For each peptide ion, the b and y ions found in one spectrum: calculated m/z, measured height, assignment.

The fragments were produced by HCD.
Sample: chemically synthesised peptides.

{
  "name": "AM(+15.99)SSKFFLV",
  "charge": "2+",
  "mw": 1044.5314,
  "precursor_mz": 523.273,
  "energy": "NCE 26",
  "peaks": [[118.086, 48, "y1"], [219.080, 42, "b2"], [231.170, 42, "y2"], [306.112, 9, "b3"], [334.657, 1, "b6 2+"], [378.239, 2, "y3"], [393.144, 3, "b4"], [408.191, 19, "b7 2+"], [464.733, 23, "b8 2+"], [487.754, 10, "y8 2+"], [521.239, 5, "b5"], [525.307, 2, "y4"], [653.402, 6, "y5"], [668.307, 17, "b6"], [740.434, 13, "y6"], [815.376, 100, "b7"], [827.466, 96, "y7"], [928.460, 64, "b8"]]
}

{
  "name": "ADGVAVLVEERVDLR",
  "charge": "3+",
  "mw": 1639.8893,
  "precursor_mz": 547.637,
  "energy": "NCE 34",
  "peaks": [[175.119, 8, "y1"], [187.071, 15, "b2"], [244.093, 21, "b3"], [288.203, 100, "y2"], [329.703, 2, "y5 2+"], [343.161, 5, "b4"], [394.225, 5, "y6 2+"], [414.198, 1, "b5"], [458.746, 1, "y7 2+"], [508.280, 4, "y8 2+"], [564.822, 11, "y9 2+"], [614.356, 13, "y10 2+"], [649.875, 45, "y11 2+"], [699.409, 2, "y12 2+"], [727.920, 15, "y13 2+"], [785.433, 5, "y14 2+"]]
}

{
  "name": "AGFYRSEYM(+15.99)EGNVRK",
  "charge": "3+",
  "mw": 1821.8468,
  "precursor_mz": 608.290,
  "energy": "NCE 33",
  "peaks": [[129.066, 20, "b2"], [147.113, 8, "y1"], [258.666, 1, "y4 2+"], [276.134, 11, "b3"], [287.177, 17, "y5 2+"], [303.214, 9, "y2"], [351.698, 7, "y6 2+"], [402.282, 13, "y3"], [406.190, 8, "b7 2+"], [425.216, 16, "y7 2+"], [439.198, 1, "b4"], [487.722, 7, "b8 2+"], [506.748, 13, "y8 2+"], [516.325, 21, "y4"], [561.240, 5, "b9 2+"], [573.347, 100, "y5"], [595.299, 10, "b5"], [614.785, 2, "y10 2+"], [682.331, 5, "b6"], [692.836, 12, "y11 2+"], [702.389, 91, "y6"], [774.367, 40, "y12 2+"], [811.373, 71, "b7"], [838.878, 6, "b14 2+"], [847.901, 26, "y13 2+"], [849.425, 17, "y7"], [876.412, 41, "y14 2+"], [974.437, 40, "b8"], [1012.488, 3, "y8"], [1121.472, 4, "b9"], [1228.563, 1, "y10"]]
}

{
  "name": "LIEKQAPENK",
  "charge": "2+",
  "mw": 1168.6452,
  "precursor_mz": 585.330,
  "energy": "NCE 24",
  "peaks": [[147.113, 19, "y1"], [227.175, 61, "b2"], [261.156, 69, "y2"], [356.218, 27, "b3"], [390.198, 2, "y3"], [407.725, 10, "y7 2+"], [472.246, 89, "y8 2+"], [484.313, 17, "b4"], [487.251, 82, "y4"], [512.277, 3, "b9 2+"], [528.788, 32, "y9 2+"], [558.288, 45, "y5"], [612.372, 22, "b5"], [683.409, 69, "b6"], [686.347, 47, "y6"], [814.442, 43, "y7"], [909.504, 64, "b8"], [943.484, 100, "y8"], [1023.547, 19, "b9"]]
}

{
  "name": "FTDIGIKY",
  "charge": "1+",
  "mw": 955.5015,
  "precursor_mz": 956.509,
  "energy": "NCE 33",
  "peaks": [[249.123, 17, "b2"], [310.176, 100, "y2"], [364.150, 82, "b3"], [423.260, 14, "y3"], [477.234, 12, "b4"], [480.282, 40, "y4"], [534.256, 91, "b5"], [593.366, 30, "y5"], [647.340, 20, "b6"], [708.393, 10, "y6"], [775.435, 2, "b7"], [809.440, 5, "y7"]]
}

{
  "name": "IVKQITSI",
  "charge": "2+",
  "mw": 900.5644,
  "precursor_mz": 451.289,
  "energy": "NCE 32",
  "peaks": [[132.102, 71, "y1"], [219.134, 100, "y2"], [235.160, 1, "b4 2+"], [320.182, 5, "y3"], [342.226, 4, "b6 2+"], [469.313, 27, "b4"], [582.397, 31, "b5"], [683.445, 21, "b6"], [770.477, 19, "b7"]]
}

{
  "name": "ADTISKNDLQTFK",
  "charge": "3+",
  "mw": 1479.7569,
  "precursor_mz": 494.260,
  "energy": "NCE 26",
  "peaks": [[147.113, 7, "y1"], [187.071, 32, "b2"], [288.119, 12, "b3"], [294.181, 5, "y2"], [395.229, 11, "y3"], [423.204, 2, "b8 2+"], [497.272, 10, "y8 2+"], [523.287, 17, "y4"], [540.788, 89, "y9 2+"], [597.330, 41, "y10 2+"], [636.372, 9, "y5"], [647.854, 100, "y11 2+"], [705.367, 40, "y12 2+"], [751.398, 5, "y6"], [845.400, 7, "b8"], [865.441, 14, "y7"], [958.484, 1, "b9"], [993.536, 3, "y8"], [1080.568, 12, "y9"]]
}